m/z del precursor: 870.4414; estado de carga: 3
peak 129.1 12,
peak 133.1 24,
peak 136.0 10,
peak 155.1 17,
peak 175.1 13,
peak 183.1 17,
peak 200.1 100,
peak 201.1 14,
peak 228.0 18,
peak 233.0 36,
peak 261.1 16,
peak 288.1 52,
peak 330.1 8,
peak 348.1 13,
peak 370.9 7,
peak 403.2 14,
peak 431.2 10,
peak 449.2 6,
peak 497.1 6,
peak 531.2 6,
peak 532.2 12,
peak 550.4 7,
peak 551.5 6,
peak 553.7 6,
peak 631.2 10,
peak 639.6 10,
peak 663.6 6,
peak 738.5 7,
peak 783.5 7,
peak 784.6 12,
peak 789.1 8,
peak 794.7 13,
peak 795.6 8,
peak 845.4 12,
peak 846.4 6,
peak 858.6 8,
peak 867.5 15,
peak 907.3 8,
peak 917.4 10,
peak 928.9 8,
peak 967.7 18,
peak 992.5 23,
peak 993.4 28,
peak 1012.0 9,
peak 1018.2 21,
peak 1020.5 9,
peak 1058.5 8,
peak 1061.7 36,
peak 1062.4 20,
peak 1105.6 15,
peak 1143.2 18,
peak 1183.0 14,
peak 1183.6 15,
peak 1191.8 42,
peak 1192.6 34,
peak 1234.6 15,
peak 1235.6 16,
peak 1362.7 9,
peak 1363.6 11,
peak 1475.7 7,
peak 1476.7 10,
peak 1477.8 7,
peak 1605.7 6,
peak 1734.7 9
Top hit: NIPYSTTVEELQEIFENAKDIR
P(correct): 99%
Formula: C115H181N29O40; Theoretical neutral mass: 2608.3021 Da; Precursor mass error: +0.1 ppm; Explained intensity: 48%; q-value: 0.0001
Interpreted peaks: 136.0 = Imm-Y, 175.1 = y1, 200.1 = a2, 228.0 = b2, 288.1 = y2, 403.2 = y3, 531.2 = y4, 553.7 = y9²⁺, 738.5 = y12²⁺, 845.4 = y7, 846.4 = y7+i, 867.5 = y14²⁺, 917.4 = y15²⁺, 967.7 = y16²⁺, 992.5 = y8, 1018.2 = y17²⁺, 1061.7 = y18²⁺, 1105.6 = y9, 1143.2 = y19²⁺, 1191.8 = y20²⁺, 1234.6 = y10, 1362.7 = y11, 1475.7 = y12

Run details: Derived from Xenopus laevis. The sample: material: egg extract; extract: biotinylated H3.3 N-terminal tail peptide pull-down, streptavidin beads. Proteins were proteolysed with trypsin. MS2 spectra: HCD, acquired on Orbitrap Fusion. Fragment masses are of low resolution, good to about 0.5 m/z.